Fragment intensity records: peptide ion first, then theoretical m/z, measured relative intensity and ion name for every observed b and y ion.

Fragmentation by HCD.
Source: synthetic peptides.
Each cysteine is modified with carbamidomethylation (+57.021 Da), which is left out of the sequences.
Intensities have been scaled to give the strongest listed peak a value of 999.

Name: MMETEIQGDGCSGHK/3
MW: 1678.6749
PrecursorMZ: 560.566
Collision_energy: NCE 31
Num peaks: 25
147.11 93 y1
263.09 197 b2
284.17 42 y2
323.14 67 y6^2+
341.19 51 y3
380.66 16 y7^2+
392.13 94 b3
409.17 63 y8^2+
428.23 92 y4
493.18 42 b4
529.74 127 y10^2+
588.26 46 y5
594.26 77 y11^2+
622.22 144 b5
644.78 185 y12^2+
645.28 358 y6
709.30 243 y13^2+
735.31 51 b6
760.30 147 y7
774.82 224 y14^2+
817.33 999 y8
945.38 313 y9
1058.47 132 y10
1187.51 59 y11
1288.56 16 y12

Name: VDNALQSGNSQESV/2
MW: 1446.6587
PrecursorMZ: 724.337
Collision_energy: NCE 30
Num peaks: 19
118.09 261 y1
205.12 999 y2
215.10 117 b2
329.15 398 b3
334.16 130 y3
400.18 748 b4
462.22 102 y4
513.27 490 b5
549.25 85 y5
641.33 370 b6
720.32 57 y7
728.36 77 b7
807.35 316 y8
899.42 89 b9
935.41 188 y9
986.45 96 b10
1048.49 72 y10
1114.51 44 b11
1243.55 65 b12

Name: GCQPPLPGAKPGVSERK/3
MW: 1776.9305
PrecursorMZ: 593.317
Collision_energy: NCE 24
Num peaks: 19
147.11 3 y1
218.06 129 b2
303.21 2 y2
346.12 91 b3
386.72 6 y7^2+
443.17 10 b4
450.77 2 y8^2+
514.80 3 y10^2+
519.29 3 y4
552.29 2 b11^2+
563.32 107 y11^2+
619.86 6 y12^2+
668.39 97 y13^2+
716.92 999 y14^2+
772.43 136 y7
780.95 72 y15^2+
878.42 3 b9
900.53 2 y8
1125.64 8 y11

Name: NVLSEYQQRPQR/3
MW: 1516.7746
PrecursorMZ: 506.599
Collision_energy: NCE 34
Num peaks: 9
175.12 105 y1
214.12 101 b2
327.20 20 b3
400.23 64 y3
488.26 121 y7^2+
552.78 60 y8^2+
596.30 450 y9^2+
652.84 999 y10^2+
702.37 29 y11^2+

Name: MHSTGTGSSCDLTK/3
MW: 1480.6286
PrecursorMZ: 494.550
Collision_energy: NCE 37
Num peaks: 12
147.11 589 y1
248.16 569 y2
269.11 999 b2
356.14 208 b3
361.24 255 y3
476.27 352 y4
514.21 220 b5
615.26 110 b6
636.30 554 y5
723.33 459 y6
810.37 200 y7
867.39 210 y8

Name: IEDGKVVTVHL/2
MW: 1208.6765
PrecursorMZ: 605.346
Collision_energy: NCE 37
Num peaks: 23
132.10 64 y1
243.13 259 b2
269.16 999 y2
358.16 79 b3
368.23 126 y3
415.18 30 b4
426.77 59 y8^2+
469.28 195 y4
484.28 77 y9^2+
539.80 130 b10^2+
543.28 105 b5
548.80 133 y10^2+
568.35 227 y5
642.35 212 b6
667.41 213 y6
741.41 112 b7
795.51 55 y7
842.46 119 b8
852.53 108 y8
941.53 109 b9
967.56 190 y9
1078.59 45 b10
1096.60 60 y10

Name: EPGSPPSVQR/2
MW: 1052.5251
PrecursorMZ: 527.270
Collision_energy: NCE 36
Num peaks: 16
175.12 49 y1
227.10 10 b2
284.12 2 b3
293.67 102 y5^2+
303.18 36 y2
342.20 470 y6^2+
371.16 6 b4
385.71 2 y7^2+
402.25 26 y3
462.75 16 y9^2+
489.28 76 y4
586.33 504 y5
683.38 999 y6
770.42 43 y7
827.44 174 y8
924.49 8 y9

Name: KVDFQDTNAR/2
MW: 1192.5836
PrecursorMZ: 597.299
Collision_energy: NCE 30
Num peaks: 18
175.12 50 y1
228.17 96 b2
246.16 16 y2
343.20 135 b3
360.20 21 y3
426.20 8 y7^2+
461.25 225 y4
490.27 23 b4
576.27 153 y5
618.32 18 b5
704.33 244 y6
733.35 63 b6
834.40 25 b7
851.40 372 y7
948.44 21 b8
966.43 999 y8
1019.48 15 b9
1065.50 436 y9

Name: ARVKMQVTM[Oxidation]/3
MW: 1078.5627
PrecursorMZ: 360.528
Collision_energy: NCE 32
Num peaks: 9
166.05 951 y1
228.15 999 b2
267.10 89 y2
293.68 320 b5^2+
327.21 562 b3
357.71 222 b6^2+
455.31 884 b4
586.35 109 b5
714.41 161 b6

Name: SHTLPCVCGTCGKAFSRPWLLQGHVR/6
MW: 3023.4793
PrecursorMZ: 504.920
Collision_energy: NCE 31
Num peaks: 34
175.12 229 y1
206.13 99 y3^2+
225.10 339 b2
234.64 114 y4^2+
268.64 108 b5^2+
274.19 102 y2
298.67 66 y5^2+
326.15 427 b3
348.66 124 b6^2+
355.21 79 y6^2+
411.25 188 y3
439.23 999 b4
450.26 47 y11^3+
468.27 684 y4
499.28 148 y12^3+
504.79 520 y8^2+
536.28 201 b5
553.32 240 y9^2+
584.67 110 y15^3+
588.59 60 b16^3+
596.33 664 y5
638.01 339 y16^3+
671.69 130 y17^3+
674.88 201 y11^2+
690.70 543 y18^3+
696.31 517 b6
709.41 156 y6
744.04 552 y19^3+
748.42 270 y12^2+
783.94 410 y13^2+
795.38 76 b7
847.98 86 y14^2+
876.49 173 y15^2+
956.51 64 y16^2+

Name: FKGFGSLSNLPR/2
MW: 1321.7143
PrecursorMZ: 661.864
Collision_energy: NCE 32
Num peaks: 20
175.12 22 y1
272.17 75 y2
276.17 162 b2
333.19 62 b3
385.26 24 y3
480.26 18 b4
499.30 18 y4
537.28 9 b5
586.33 83 y5
588.33 280 y11^2+
624.31 11 b6
699.41 60 y6
737.40 4 b7
786.45 81 y7
843.47 339 y8
938.47 3 b9
990.54 173 y9
1047.56 999 y10
1051.56 9 b10
1175.65 13 y11

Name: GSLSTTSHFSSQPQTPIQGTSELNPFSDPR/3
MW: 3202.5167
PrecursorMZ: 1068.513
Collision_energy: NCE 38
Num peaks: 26
145.06 2 b2
175.12 97 y1
258.14 4 b3
272.17 999 y2
345.18 7 b4
387.20 5 y3
474.23 5 y4
621.30 5 y5
659.31 5 b13^2+
718.35 61 y6
771.36 32 b8
829.41 5 y15^2+
832.39 32 y7
918.43 40 b9
945.48 24 y8
1005.46 23 b10
1074.52 25 y9
1092.50 18 b11
1161.55 22 y10
1220.55 56 b12
1262.60 11 y11
1319.62 40 y12
1445.67 6 b14
1447.68 16 y13
1546.71 4 b15
1657.82 20 y15

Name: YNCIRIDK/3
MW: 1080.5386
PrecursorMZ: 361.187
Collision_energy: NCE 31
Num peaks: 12
147.11 787 y1
262.14 428 y2
266.17 202 y4^2+
278.11 99 b2
322.71 190 y5^2+
375.22 182 y3
402.72 799 y6^2+
438.14 15 b3
459.74 375 y7^2+
531.32 648 y4
644.41 999 y5
804.44 468 y6